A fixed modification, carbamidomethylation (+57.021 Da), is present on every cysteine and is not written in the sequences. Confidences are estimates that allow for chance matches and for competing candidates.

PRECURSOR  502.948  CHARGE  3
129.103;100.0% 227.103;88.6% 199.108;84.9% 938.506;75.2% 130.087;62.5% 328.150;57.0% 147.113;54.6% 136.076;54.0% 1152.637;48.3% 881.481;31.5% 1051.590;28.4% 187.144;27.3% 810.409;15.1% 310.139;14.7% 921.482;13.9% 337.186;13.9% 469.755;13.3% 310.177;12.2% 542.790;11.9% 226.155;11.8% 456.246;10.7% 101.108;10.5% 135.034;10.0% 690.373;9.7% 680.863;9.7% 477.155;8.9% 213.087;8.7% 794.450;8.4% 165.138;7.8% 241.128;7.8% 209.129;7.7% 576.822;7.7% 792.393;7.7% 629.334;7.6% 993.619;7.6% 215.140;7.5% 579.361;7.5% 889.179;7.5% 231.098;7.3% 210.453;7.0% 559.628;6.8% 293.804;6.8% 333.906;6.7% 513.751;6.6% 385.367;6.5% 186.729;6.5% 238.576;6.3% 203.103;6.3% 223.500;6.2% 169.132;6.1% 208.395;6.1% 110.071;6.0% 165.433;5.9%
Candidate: KPETLGSNTRLYK 0.99
Elemental formula: C66H111N19O21
Monoisotopic mass: 1505.8202 Da
Matched intensity: 84%
Backbone bonds with an ion: 10 of 12
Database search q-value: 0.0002
Taxon: Mus musculus
Observed mass: 1505.822 Da
Assigned peaks:
147.113  y1
310.177  y2
579.361  y4
794.450  y6
881.481  y7
938.506  y8
469.755  y8++
1051.590  y9
1152.637  y10
576.822  y10++
226.155  b2
456.246  b4
542.790  b10++
680.863  b12++
129.103  y1-H2O
130.087  y1-NH3
921.482  y8-NH3
209.129  b2-NH3
337.186  b3-H2O
101.108  a1
187.144  TL-CO internal
199.108  PE-CO internal
203.103  ET-CO internal
213.087  ET-H2O internal
215.140  TL internal
227.103  PE internal
231.098  ET internal
310.139  PET-H2O internal
328.150  PET internal
136.076  imm Y

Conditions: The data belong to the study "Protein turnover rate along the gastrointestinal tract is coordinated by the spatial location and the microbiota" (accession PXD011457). The sample material stems from Mus musculus. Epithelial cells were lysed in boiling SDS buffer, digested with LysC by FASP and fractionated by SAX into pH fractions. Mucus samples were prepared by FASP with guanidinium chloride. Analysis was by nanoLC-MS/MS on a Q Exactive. Experimental condition: fraction: SAX fraction pH 11. Tandem mass spectra were obtained by HCD.